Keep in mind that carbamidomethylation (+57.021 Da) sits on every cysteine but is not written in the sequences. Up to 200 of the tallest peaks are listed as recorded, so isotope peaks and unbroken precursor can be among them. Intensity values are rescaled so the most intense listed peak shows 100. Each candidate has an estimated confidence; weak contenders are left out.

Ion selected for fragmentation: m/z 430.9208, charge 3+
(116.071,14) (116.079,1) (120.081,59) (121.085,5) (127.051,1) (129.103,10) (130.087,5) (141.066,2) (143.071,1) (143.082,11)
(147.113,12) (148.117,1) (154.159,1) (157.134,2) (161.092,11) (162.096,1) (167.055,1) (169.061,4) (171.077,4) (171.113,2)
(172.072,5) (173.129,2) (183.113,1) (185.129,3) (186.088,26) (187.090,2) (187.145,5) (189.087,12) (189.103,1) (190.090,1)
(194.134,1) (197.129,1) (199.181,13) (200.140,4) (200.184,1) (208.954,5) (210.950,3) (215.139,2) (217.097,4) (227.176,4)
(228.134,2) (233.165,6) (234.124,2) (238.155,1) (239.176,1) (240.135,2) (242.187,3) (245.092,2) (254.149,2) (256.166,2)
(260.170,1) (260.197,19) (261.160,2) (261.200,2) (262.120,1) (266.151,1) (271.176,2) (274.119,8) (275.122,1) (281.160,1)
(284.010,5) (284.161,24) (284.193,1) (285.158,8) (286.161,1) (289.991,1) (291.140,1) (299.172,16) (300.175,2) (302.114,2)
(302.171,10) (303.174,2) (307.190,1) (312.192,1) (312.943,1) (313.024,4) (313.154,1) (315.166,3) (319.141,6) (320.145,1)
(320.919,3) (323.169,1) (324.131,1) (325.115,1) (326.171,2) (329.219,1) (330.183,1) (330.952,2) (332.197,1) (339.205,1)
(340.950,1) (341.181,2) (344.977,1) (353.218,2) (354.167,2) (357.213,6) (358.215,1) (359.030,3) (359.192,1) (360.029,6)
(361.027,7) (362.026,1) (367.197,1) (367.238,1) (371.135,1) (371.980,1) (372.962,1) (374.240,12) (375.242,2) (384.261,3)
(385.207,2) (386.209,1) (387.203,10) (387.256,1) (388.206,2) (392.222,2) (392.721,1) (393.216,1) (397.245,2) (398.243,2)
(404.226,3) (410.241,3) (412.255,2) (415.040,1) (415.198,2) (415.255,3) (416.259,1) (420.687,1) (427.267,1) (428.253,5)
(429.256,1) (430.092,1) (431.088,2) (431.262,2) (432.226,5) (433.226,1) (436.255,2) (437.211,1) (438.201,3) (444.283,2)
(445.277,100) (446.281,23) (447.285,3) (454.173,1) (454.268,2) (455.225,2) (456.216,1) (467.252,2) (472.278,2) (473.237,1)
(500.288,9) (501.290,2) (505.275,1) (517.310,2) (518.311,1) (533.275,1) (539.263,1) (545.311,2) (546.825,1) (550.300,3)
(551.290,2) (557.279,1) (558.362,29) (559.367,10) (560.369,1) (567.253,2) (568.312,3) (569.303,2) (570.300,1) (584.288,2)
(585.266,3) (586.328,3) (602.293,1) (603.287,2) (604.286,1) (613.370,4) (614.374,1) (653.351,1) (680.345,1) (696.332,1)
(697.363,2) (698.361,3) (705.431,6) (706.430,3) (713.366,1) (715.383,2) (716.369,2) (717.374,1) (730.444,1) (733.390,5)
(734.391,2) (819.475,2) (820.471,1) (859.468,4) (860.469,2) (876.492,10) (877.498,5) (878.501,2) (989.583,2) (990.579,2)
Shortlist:
1. STIIGNFIANLK	99%
Modifications: none
Chemical formula: C59H99N15O17
Calculated mass: 1289.7343 Da
Error: +4.8 ppm
Matched intensity: 71%
Protein match: Probable arginine--tRNA ligase, mitochondrial (RARS2, Q5T160)
Measured neutral mass: 1289.741 Da
Order not shown by the fragments: S1-T2
Assigned peaks: 120.08 [imm. F], 121.09 [imm. F iso1], 129.10 [y1-H2O], 130.09 [y1-NH3], 147.11 [y1], 148.12 [y1 iso1], 157.13 [internal-IA-CO], 161.09 [a2], 162.10 [a2 iso1], 171.08 [b2-H2O], 171.11 [internal-IG], 172.07 [internal-GN], 185.13 [internal-IA], 186.09 [internal-AN], 187.09 [internal-AN iso1], 187.15 [internal-TI-CO], 189.09 [b2], 190.09 [b2 iso1], 197.13 [internal-TI-H2O], 199.18 [internal-II-CO], 200.14 [internal-NL-CO], 200.18 [internal-II-CO iso1], 215.14 [internal-TI], 227.18 [internal-II], 228.13 [internal-NL], 233.17 [internal-FI-CO], 234.12 [internal-NF-CO], 242.19 [y2-H2O], 260.20 [y2], 261.16 [internal-FI], 261.20 [y2 iso1], 262.12 [internal-NF], 284.16 [b3-H2O], 285.16 [internal-IGN], 286.16 [internal-IGN iso1], 299.17 [internal-IAN], 300.18 [internal-IAN iso1], 302.17 [b3], 303.17 [b3 iso1], 319.14 [internal-GNF], 320.15 [internal-GNF iso1], 332.20 [internal-FIA], 353.22 [y6++], 357.21 [y3-NH3], 358.22 [y3-NH3 iso1], 374.24 [y3], 375.24 [y3 iso1], 397.25 [b4-H2O], 398.24 [internal-IIGN], 410.24 [y7++], 412.26 [internal-IANL], 415.26 [b4], 416.26 [b4 iso1], 427.27 [y4-H2O], 428.25 [y4-NH3], 429.26 [y4-NH3 iso1], 432.23 [internal-IGNF], 433.23 [internal-IGNF iso1], 444.28 [a5], 445.28 [y4], 446.28 [y4 iso1], 447.29 [y4 iso2], 454.27 [b5-H2O], 472.28 [b5], 558.36 [y5], 559.37 [y5 iso1], 560.37 [y5 iso2], 568.31 [b6-H2O], 705.43 [y6], 706.43 [y6 iso1], 715.38 [b7-H2O], 716.37 [b7-NH3], 717.37 [b7-NH3 iso1], 733.39 [b7], 734.39 [b7 iso1], 819.48 [y7], 820.47 [y7 iso1], 859.47 [y8-NH3], 860.47 [y8-NH3 iso1], 876.49 [y8], 877.50 [y8 iso1], 878.50 [y8 iso2], 989.58 [y9], 990.58 [y9 iso1]

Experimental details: Material from Homo sapiens was analysed. The protease here was trypsin. MS2 fragmentation method: HCD.